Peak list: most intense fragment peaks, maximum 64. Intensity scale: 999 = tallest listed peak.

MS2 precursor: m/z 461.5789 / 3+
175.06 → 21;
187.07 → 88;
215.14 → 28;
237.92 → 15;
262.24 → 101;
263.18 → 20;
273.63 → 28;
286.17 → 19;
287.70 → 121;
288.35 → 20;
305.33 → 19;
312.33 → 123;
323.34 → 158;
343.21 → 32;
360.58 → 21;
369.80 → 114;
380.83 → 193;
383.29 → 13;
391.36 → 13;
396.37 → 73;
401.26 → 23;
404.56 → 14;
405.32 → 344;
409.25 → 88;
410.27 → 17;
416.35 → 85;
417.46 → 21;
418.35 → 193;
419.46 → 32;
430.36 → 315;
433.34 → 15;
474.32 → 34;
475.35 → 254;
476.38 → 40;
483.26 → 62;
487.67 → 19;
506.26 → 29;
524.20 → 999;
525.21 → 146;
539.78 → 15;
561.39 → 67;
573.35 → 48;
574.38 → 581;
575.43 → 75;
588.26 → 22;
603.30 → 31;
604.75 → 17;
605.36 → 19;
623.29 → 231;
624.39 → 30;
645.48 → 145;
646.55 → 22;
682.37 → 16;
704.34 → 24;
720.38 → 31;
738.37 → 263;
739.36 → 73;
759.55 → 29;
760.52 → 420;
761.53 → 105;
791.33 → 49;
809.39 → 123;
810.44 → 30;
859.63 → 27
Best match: [iTRAQ8plex]-IGVADVDM[Oxidation]SR
Confidence: 99%
Other contenders: none close
Modifications: an iTRAQ 8-plex tag on the N-terminus and oxidation on M8; Chemical formula: C50[13C]7H99N16[15N]O20S; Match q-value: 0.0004; Protein: SPRY domain-containing protein 4 (Spryd4, Q4FZT8); Precursor neutral mass: 1381.715 Da; Stretches of unproven order: S9-R10
Ions assigned: 262.24 y2; 409.25 y3; 524.20 y4; 623.29 y5; 312.33 y5(2+); 738.37 y6; 369.80 y6(2+); 809.39 y7; 405.32 y7(2+); 483.26 y9(2+); 418.35 b1; 475.35 b2; 574.38 b3; 287.70 b3(2+); 645.48 b4; 323.34 b4(2+); 760.52 b5; 380.83 b5(2+); 859.63 b6; 430.36 b6(2+); 561.39 b8(2+); 506.26 y4-H2O; 720.38 y6-H2O; 410.27 y3 isotope; 419.46 b1 isotope; 476.38 b2 isotope; 525.21 y4 isotope; 575.43 b3 isotope; 624.39 y5 isotope; 646.55 b4 isotope; 739.36 y6 isotope; 761.53 b5 isotope; 810.44 y7 isotope

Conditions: Taxon: Rattus rattus. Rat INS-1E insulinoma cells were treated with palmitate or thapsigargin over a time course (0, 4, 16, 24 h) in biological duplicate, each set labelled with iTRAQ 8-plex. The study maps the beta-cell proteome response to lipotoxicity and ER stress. Conditions of this sample: material: INS-1E insulinoma cells; strain: INS-1E. The protease here was trypsin. Run on LTQ Orbitrap Velos, fragmented with CID. Low-resolution MS/MS; allow 0.5 m/z on fragment masses.